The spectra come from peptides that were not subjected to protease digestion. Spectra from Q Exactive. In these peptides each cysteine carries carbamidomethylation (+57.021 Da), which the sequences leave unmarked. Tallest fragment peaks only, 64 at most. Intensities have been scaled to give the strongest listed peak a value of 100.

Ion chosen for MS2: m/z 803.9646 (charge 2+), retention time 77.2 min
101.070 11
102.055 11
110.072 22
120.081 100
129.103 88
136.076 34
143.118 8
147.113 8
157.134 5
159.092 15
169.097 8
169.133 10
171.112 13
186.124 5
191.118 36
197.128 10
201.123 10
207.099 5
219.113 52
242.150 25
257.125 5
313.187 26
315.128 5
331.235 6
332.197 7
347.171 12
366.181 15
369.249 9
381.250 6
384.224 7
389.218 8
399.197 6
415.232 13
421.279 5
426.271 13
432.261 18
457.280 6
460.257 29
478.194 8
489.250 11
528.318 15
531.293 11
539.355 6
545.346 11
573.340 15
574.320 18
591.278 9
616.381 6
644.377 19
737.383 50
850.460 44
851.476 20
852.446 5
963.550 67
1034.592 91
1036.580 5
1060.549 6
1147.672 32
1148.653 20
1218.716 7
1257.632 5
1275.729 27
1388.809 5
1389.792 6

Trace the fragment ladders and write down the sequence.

With m/z 803.9646 and charge 2+, the precursor has a neutral mass of 1605.915 Da.

Series: y; read from: C-terminus; start: water plus a proton (19.018):
y1 147.113: +128.095 = K
y3 331.235: +184.122 = a gap that could be A + L/I
y5 574.320: +243.085 = a gap that could be D + Q, or E + N, or G + W
y6 737.383: +163.063 = Y
y7 850.460: +113.077 = L/I
y8 963.550: +113.090 = L/I
y9 1034.592: +71.042 = A
y11 1218.716: +184.124 = a gap that could be A + L/I
y12 1275.729: +57.013 = G
y13 1388.809: +113.080 = L/I
MH+ exceeds the last y ion by 218.11, corresponding to a gap that could be A + F

Take a proton (1.007) as the start and read the b series from the N-terminus:
b2 219.113: +218.106 = a gap that could be A + F
b3 332.197: +113.084 = L/I
b4 389.218: +57.021 = G
b5 460.257: +71.039 = A
b6 573.340: +113.083 = L/I
b7 644.377: +71.037 = A

These singly charged ions give only part of the sequence: <218.106>LGALALLY<243.085><184.122>K. L is written for L/I.

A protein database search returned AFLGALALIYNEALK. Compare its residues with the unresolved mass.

218.106: AF, 218.106 by calculation
243.085: NE, 243.086 by calculation
184.122: AL, 184.121 by calculation
Peptide mass: 1605.913 Da (calculated).

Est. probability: 99%
Annotated peaks: imm(E) (102.055) | imm(F) (120.081) | y1-H2O (129.103) | imm(Y) (136.076) | internal LG-CO (143.118) | y1 (147.113) | internal LG (171.112) | a2 (191.118) | b2 (219.113) | internal LGA (242.150) | internal GALA (313.187) | internal NEA (315.128) | y3 (331.235) | b3 (332.197) | internal ALAL (369.249) | b4 (389.218) | a5 (432.261) | b5 (460.257) | internal YNEA (478.194) | a6 (545.346) | b6 (573.340) | y5 (574.320) | a7 (616.381) | b7 (644.377) | y6 (737.383) | y7 (850.460) | y8 (963.550) | y9 (1034.592) | y11 (1218.716) | y12 (1275.729) | y13 (1388.809)